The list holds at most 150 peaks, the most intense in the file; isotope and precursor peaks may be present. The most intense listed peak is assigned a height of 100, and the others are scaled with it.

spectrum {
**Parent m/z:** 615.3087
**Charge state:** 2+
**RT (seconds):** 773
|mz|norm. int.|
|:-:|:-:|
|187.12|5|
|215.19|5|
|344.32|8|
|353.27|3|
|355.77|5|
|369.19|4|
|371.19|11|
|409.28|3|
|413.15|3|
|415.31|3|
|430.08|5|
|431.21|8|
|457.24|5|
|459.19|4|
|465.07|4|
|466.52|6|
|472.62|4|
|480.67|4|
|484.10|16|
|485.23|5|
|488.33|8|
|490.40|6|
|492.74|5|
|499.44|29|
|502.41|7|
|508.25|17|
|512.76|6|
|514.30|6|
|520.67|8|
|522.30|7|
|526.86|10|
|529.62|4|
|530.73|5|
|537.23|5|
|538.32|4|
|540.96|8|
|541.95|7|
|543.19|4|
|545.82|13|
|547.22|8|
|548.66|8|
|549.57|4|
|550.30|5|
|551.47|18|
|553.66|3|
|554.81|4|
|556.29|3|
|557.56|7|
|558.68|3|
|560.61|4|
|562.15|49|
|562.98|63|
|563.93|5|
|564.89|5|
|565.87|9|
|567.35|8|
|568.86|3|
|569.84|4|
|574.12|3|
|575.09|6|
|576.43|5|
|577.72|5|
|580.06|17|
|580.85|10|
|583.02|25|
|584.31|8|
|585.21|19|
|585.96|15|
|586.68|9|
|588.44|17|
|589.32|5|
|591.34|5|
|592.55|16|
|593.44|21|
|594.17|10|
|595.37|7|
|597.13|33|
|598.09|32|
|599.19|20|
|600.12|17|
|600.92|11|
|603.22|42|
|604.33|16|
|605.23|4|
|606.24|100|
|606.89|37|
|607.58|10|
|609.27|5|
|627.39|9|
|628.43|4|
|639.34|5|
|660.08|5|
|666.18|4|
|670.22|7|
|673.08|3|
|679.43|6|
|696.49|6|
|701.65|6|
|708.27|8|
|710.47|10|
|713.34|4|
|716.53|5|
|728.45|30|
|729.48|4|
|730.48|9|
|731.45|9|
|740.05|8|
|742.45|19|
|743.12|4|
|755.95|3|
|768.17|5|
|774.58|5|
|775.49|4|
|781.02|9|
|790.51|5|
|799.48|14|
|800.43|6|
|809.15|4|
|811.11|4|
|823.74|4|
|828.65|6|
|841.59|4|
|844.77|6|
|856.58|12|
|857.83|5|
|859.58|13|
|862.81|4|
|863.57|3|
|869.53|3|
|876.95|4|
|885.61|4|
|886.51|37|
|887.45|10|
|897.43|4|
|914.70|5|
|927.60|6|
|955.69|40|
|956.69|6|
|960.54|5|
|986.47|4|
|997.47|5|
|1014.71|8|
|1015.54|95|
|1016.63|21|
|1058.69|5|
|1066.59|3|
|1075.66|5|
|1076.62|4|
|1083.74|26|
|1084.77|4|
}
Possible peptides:
- TIESATQQTDK[+8.0142]	0.99
Modified residues: a heavy SILAC label on K11
Formula: C43[13C]6H84N12[15N]2O22
Calculated mass: 1228.6027 Da
Error: +0.2 ppm
Matched intensity: 30%
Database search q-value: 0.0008
From protein: Signal recognition particle subunit SRP72 (Srp72, F8VQC1)
Residues: 100-110
Taxon: Mus musculus
Measured neutral mass: 1228.603 Da
Stretches of unproven order: T1-I2, D10-K11
What each peak is: y3 at 371.19 | y5 at 627.39 | y6 at 728.45 | y7 at 799.48 | y8 at 886.51 | y9 at 1015.54 | b2 at 215.19 | b3 at 344.32 | b4 at 431.21 | b5 at 502.41 | b6 at 603.22 | b8 at 859.58 | b9 at 960.54 | y3-H2O at 353.27 | y4 or y9-H2O 2+ at 499.44 | parent-H2O 2+ at 606.24 | b6 iso1 at 604.33 | y5 iso1 at 628.43 | y6 iso1 at 729.48 | y7 iso1 at 800.43 | y8 iso1 at 887.45 | y9 iso1 at 1016.63

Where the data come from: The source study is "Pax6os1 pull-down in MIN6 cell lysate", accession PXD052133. The sample was prepared from Mus musculus. The proteins had been digested by trypsin. Run on Orbitrap Fusion, fragmented with CID. Low-resolution MS/MS; allow 0.5 m/z on fragment masses.